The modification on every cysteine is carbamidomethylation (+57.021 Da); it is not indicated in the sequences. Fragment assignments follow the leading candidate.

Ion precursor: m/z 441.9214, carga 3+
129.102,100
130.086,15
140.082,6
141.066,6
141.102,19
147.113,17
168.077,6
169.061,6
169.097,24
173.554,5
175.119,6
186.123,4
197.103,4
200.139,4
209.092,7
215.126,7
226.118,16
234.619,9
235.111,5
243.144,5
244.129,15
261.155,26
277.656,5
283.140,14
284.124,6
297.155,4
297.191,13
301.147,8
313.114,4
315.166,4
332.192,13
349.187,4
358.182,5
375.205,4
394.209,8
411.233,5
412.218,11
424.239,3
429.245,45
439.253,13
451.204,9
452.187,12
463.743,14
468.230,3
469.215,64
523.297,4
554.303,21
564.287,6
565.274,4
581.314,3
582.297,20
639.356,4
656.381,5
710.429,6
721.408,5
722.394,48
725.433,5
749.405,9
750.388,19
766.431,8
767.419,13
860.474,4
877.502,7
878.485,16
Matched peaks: y1-H2O = 129.10; y1-NH3 = 130.09; PA-CO internal = 141.10; y1 = 147.11; b2-H2O = 168.08; b2-NH3 = 169.06; PA internal = 169.10; AK internal = 200.14; y4(2+) = 215.13; b5-H2O(2+) = 234.62; b5-NH3(2+) = 235.11; y2-H2O = 243.14; y2-NH3 = 244.13; y2 = 261.16; PAN internal = 283.14; PAK internal = 297.19; b4-NH3 = 313.11; y3-NH3 = 315.17; y3 = 332.19; GSGR internal = 358.18; b8-H2O(2+) = 375.21; y4-H2O = 411.23; y4-NH3 = 412.22; y4 = 429.25; b9-H2O(2+) = 439.25; b5-H2O = 468.23; b5-NH3 = 469.22; b11-H2O(2+) = 523.30; b6-H2O = 581.31; b6-NH3 = 582.30; y7 = 725.43; b8-H2O = 749.41; b8-NH3 = 750.39; b8 = 767.42; b9-H2O = 877.50; b9-NH3 = 878.49
ID: QGSGRIPAKPANK
Confidence in the match: 0.99
Other contenders: none found
Modifications: none
Theoretical neutral mass: 1322.7419 Da
Precursor error: +0.4 ppm
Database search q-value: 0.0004

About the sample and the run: Enzyme: trypsin. Tandem mass spectra were obtained on Orbitrap Fusion.